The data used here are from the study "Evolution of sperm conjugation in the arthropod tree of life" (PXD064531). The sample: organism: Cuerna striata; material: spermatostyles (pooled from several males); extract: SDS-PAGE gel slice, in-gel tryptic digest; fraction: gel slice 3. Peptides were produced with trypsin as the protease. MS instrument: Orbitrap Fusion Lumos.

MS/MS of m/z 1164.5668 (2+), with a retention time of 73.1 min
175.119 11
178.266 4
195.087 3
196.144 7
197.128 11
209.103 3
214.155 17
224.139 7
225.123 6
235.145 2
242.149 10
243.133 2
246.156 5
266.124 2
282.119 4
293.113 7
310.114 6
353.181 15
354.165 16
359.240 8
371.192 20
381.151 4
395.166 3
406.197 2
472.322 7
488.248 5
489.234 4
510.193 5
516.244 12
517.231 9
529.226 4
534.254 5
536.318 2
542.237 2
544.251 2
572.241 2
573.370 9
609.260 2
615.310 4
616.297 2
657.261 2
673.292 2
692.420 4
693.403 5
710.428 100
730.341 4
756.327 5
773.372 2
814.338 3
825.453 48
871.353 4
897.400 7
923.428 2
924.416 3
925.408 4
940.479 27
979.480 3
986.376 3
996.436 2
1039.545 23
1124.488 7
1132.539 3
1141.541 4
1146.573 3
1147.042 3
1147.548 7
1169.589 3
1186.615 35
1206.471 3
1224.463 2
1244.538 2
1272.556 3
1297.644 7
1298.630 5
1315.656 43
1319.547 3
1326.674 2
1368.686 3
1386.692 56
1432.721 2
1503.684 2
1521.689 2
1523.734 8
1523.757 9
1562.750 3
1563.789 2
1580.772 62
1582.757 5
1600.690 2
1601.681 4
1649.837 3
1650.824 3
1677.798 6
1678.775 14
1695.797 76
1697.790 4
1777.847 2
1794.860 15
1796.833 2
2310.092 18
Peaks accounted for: y1 (175.119) | int GH (195.087) | int HA (209.103) | a2 (214.155) | b2-H2O (224.139) | b2-NH3 (225.123) | b2 (242.149) | int IE (243.133) | y2 (246.156) | int GHA (266.124) | int EY (293.113) | int N(deam)GH (310.114) | b3-H2O (353.181) | b3-NH3 (354.165) | y3 (359.240) | b3 (371.192) | int N(deam)GHA (381.151) | int GHAE (395.166) | int IEY (406.197) | y4 (472.322) | b4-H2O (516.244) | b4-NH3 (517.231) | b4 (534.254) | y5 (573.370) | b5-H2O (615.310) | b5-NH3 (616.297) | y6-H2O (692.420) | y6-NH3 (693.403) | y6 (710.428) | b6-H2O (730.341) | y7 (825.453) | b8-H2O (924.416) | b8-NH3 (925.408) | y8 (940.479) | y17^2 (979.480) | b9-NH3 (996.436) | y9 (1039.545) | b10-H2O (1124.488) | y10-NH3 (1169.589) | y10 (1186.615) | b11-NH3 (1272.556) | y11-H2O (1297.644) | y11-NH3 (1298.630) | y11 (1315.656) | y12-H2O (1368.686) | y12 (1386.692) | b13 (1503.684) | y13 (1523.757) | y14-H2O (1562.750) | y14 (1580.772) | b14-H2O (1600.690) | b14-NH3 (1601.681) | y15-H2O (1677.798) | y15-NH3 (1678.775) | y15 (1695.797) | y16-NH3 (1777.847) | y16 (1794.860)
Hits:
1. QIEYVN(deam)GHAEFVDDHTILAR (prob. 99%)
PTMs: deamidation on N6; Precursor error: +0.4 ppm; Backbone bonds with an ion: 18 of 19; Order not fixed by the main ion series: Q1-I2